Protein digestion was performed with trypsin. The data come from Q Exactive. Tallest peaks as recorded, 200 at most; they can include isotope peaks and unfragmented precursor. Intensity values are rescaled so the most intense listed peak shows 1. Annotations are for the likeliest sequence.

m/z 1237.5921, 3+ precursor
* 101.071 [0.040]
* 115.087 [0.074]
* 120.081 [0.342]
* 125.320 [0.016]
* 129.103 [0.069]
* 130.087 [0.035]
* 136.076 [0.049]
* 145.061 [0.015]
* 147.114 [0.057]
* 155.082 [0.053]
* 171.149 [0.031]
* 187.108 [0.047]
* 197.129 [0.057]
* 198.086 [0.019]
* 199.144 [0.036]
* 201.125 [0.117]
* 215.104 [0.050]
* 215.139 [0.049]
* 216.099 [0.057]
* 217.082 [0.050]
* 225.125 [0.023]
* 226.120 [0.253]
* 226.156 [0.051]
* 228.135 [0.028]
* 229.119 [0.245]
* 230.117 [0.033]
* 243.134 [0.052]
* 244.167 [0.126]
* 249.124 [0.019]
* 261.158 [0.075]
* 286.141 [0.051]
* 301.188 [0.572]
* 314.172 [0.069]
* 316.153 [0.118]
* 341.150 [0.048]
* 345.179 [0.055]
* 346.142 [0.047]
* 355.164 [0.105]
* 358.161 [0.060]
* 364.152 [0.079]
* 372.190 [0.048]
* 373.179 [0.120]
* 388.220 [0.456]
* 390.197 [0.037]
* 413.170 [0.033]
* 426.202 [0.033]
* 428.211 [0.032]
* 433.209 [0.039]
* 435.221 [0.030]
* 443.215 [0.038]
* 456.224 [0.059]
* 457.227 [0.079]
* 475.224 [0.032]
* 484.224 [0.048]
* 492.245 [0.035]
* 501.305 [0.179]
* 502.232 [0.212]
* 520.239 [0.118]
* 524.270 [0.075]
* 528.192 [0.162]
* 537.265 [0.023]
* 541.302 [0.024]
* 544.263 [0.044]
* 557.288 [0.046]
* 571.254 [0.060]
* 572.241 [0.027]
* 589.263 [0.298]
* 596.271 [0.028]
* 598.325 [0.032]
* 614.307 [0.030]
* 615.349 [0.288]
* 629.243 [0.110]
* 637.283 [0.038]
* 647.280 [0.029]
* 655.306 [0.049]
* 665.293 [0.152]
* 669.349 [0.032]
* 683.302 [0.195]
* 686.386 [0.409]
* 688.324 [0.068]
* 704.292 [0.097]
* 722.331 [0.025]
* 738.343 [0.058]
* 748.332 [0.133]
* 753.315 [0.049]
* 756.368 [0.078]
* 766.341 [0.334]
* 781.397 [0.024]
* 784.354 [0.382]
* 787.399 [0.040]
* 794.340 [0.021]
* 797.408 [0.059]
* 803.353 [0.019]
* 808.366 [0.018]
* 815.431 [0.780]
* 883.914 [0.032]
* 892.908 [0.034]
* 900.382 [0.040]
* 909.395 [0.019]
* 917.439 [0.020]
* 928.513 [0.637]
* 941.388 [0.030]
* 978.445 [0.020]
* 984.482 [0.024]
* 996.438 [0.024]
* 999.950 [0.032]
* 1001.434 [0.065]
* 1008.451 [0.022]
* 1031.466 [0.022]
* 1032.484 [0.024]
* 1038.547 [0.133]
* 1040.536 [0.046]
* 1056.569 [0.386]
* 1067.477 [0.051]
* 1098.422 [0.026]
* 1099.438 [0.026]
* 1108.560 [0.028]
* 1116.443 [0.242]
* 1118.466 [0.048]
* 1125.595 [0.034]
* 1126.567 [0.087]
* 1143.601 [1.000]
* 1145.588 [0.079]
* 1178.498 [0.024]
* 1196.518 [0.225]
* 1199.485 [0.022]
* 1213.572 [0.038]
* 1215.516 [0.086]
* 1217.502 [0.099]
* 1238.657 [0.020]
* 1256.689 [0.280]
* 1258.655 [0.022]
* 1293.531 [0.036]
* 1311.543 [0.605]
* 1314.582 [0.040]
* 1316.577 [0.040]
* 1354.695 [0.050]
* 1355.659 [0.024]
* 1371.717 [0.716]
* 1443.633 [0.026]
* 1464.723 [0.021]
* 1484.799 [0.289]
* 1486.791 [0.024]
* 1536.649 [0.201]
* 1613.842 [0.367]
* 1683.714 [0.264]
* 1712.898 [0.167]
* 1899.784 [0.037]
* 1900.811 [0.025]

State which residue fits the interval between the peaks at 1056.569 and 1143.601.
Taking the difference yields 87.032, in agreement with serine (S), residue mass 87.032.

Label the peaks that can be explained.
y(1) 147.114, y(2) 244.167, y(3) 301.188, y(4) 388.220, y(5) 501.305, y(6) 615.349, y(7) 686.386, y(8) 815.431, y(9) 928.513, y(10) 1056.569, y(11) 1143.601, y(12) 1256.689, y(13) 1371.717, y(14) 1484.799, y(15) 1613.842, y(16) 1712.898, b(4) 373.179, b(5) 520.239, b(6) 683.302, b(7) 784.354, b(9) 996.438, b(10) 1067.477, b(11) 1196.518, b(12) 1311.543, b(14) 1536.649, b(15) 1683.714, b(17) 1899.784, y(1)-H2O 129.103, y(1)-NH3 130.087, y(2)-H2O 226.156, y(6)-NH3 598.325, y(7)-NH3 669.349, y(8)-H2O 797.408, y(10)-H2O 1038.547, y(11)-H2O 1125.595, y(11)-NH3 1126.567, y(13)-NH3 1354.695, b(4)-H2O 355.164, b(5)-H2O 502.232, b(6)-H2O 665.293, b(7)-H2O 766.341, b(11)-H2O 1178.498, b(12)-H2O 1293.531, a(4) 345.179, a(5) 492.245, a(6) 655.306, internal SG 145.061, internal GP 155.082, internal VV-CO 171.149, internal DV-CO 187.108, internal SQ-H2O 198.086, internal VV 199.144, internal LS 201.125, internal DV 215.104, internal EI-CO 215.139, internal SQ 216.099, internal TD 217.082, internal EI-H2O 225.125, internal PQ 226.120, internal NL 228.135, internal VE 229.119, internal EI 243.134, internal FT 249.124, internal LF 261.158, internal N(+0.98)GL 286.141, internal DVV 314.172, internal TDV 316.153, internal DPQ 341.150, internal FTD-H2O 346.142, internal EID 358.161, internal FTD 364.152, internal NLSG 372.190, internal PDAE 413.170, internal N(+0.98)GLF 433.209, internal DVVE 443.215, internal VEID 457.227, internal PDAED 528.192, internal PQFTD 589.263, immonium Q 101.071, immonium F 120.081, immonium Y 136.076

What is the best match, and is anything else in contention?
SN(+0.98)GLFYTPDAEDPQFTDVVEIDLSQIEANLSGPK
Confidence: 95%

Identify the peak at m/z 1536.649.
m/z 1536.649 represents b(14), namely the first 14 residues (SNGLFYTPDAEDPQ), charge 1+.